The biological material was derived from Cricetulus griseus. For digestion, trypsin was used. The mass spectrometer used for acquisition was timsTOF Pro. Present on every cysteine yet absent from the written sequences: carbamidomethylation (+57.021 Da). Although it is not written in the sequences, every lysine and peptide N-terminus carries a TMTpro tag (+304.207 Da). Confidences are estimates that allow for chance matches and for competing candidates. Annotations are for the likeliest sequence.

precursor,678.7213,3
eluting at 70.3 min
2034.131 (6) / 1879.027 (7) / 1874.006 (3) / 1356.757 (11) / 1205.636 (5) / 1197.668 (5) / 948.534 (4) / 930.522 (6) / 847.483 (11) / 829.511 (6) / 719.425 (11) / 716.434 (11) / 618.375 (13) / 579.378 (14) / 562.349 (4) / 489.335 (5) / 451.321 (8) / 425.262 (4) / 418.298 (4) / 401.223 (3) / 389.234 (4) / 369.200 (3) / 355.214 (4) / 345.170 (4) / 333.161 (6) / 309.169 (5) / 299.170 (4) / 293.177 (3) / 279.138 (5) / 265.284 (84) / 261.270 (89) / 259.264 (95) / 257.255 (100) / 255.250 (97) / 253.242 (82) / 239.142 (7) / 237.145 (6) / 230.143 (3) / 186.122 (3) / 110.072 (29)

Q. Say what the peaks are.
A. 451.321 = y1+ +K | 579.378 = y2+ +Q | 716.434 = y3+ +H | 829.511 = y4+ +L | 418.298 = b1+ +L | 489.335 = b2+ +A | 618.375 = b3+ +E | 719.425 = b4+ +T | 847.483 = b5+ +Q | 948.534 = b6+ +T | 1205.636 = b8+ +QE | 562.349 = y2-NH3+ | 930.522 = b6-H2O+ | 110.072 = H immonium

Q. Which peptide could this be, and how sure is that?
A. LAETQTQELHQK [near certain]

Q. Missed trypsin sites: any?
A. None present.

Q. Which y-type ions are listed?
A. y1, y2, y3 and y4.

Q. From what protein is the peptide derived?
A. Diablo IAP-binding mitochondrial protein (H671_4g12199, A0A061IA34), residues 233 to 244 (not unique: other genes encoding it, 3).